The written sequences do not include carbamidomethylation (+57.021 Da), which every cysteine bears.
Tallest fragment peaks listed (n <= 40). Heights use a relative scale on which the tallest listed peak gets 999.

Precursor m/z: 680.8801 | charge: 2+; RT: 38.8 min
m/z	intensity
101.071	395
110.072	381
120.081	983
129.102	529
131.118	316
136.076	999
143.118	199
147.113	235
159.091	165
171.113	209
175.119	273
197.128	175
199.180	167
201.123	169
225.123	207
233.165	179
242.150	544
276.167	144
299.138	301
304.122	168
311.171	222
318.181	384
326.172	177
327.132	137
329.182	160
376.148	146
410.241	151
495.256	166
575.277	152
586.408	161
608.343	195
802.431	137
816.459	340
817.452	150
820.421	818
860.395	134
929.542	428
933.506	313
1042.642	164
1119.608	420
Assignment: IQSVLPDLSNFK (0.99)
Modified residues: none | Molecular formula: C62H101N15O19 | Precursor mass error: +4.3 ppm | Explained intensity: 47% | Cleavages seen: 7 of 11 | Precursor neutral mass: 1359.746 Da | Stretches of unproven order: I1-Q2, P6-D7, S9-F11
Assigned peaks:
m/z 147.113: y1
m/z 495.256: y4
m/z 608.343: y5
m/z 820.421: y7
m/z 933.506: y8
m/z 1119.608: y10
m/z 242.150: b2
m/z 329.182: b3
m/z 129.102: y1-18
m/z 225.123: b2-17
m/z 311.171: b3-18
m/z 410.241: b4-18
m/z 326.172: internal LPD
m/z 101.071: imm(Q)
m/z 120.081: imm(F)

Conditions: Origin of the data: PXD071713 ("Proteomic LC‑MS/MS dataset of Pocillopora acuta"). Sample: Pocillopora acuta. The study asks which coral proteins change at the onset of metamorphosis, from swimming planula to the metamorphosis-committed settler (stage 4). Pools of larvae from distinct brooding Pocillopora acuta parent colonies were sampled at both stages to consider maternal carry-over effects. Conditions of this sample: material: whole larvae (pool of 10); time: stage 4 settler. Protein digestion was performed with trypsin. Setup: Q Exactive HF, HCD.